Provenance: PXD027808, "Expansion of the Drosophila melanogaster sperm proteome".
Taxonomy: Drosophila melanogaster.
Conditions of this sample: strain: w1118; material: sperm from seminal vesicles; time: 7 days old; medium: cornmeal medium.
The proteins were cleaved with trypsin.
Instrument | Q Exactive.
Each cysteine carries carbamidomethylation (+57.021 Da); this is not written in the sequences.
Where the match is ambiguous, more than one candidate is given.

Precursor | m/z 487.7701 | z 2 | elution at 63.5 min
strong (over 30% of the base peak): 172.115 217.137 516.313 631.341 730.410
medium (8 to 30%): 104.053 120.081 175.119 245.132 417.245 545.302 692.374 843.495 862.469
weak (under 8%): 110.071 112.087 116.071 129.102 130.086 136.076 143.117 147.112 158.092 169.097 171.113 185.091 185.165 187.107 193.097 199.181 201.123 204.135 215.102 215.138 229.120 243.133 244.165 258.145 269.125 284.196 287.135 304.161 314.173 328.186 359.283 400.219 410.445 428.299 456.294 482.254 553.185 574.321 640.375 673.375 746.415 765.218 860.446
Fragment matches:
175.119  y1 +R
304.161  y2 +E
417.245  y3 +L
516.313  y4 +V
631.341  y5 +D
730.410  y6 +V
843.495  y7 +I
245.132  b2 +MI
158.092  y1-NH3
287.135  y2-NH3
400.219  y3-NH3
217.137  a2
187.107  int VD-CO
215.102  int VD
215.138  int LE-CO
243.133  int LE
314.173  int VDV
328.186  int IVD
104.053  M immonium
112.087  R-NH3 immonium
Candidate: MIVDVLER
Probability: 99%
Elemental formula: C42H75N11O13S
Precursor mass error: -1.0 ppm
Explained intensity: 69%
Cleavages seen: 7 of 7
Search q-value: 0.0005
Protein: AT05261p (CG31652, Q58CJ1)
Location: 1918-1925
Protein's organism: Drosophila melanogaster
Observed mass: 973.526 Da
Order taken from the database: none